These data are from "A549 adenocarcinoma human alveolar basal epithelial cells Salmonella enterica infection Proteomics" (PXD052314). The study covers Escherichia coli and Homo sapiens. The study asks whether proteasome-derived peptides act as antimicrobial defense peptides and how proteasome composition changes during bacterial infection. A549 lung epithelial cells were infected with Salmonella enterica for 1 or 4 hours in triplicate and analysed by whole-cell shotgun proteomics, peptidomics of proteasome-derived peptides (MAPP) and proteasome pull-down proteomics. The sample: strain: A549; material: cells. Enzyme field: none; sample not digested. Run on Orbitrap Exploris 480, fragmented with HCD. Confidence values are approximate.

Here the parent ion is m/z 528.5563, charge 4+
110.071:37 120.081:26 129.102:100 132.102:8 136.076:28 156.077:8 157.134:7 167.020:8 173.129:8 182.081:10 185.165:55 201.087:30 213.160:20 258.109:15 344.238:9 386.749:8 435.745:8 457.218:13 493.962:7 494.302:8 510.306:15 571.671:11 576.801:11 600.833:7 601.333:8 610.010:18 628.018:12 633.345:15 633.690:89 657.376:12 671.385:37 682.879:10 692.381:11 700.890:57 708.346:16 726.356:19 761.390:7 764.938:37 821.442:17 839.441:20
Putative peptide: VLADALKSINNAEKRGKRQ
Confidence in the match: very strong
Molecular formula: C89H159N31O28
Calculated mass: 2110.1971 Da
Precursor error: -0.5 ppm
Share of listed intensity explained: 49%
Cleavages seen: 9 of 18
From protein: Small ribosomal subunit protein uS8 (RPS15A, P62244)
Location: 6-24
Protein's organism: Homo sapiens
Precursor neutral mass: 2110.196 Da
Order not fixed by the main ion series: A5-L6, N10-E13, K14-Q19
Marked peaks:
185.165  a2
201.087  int. AE
213.160  b2
258.109  int. ADA
386.749  y6(2+)
571.671  y15(3+)
600.833  y10(2+)
601.333  y10(2+) 13C
610.010  y16(3+)
633.690  y17(3+)
657.376  y11(2+)
671.385  y18(3+)
692.381  y12-17(2+)
700.890  y12(2+)
764.938  y13(2+)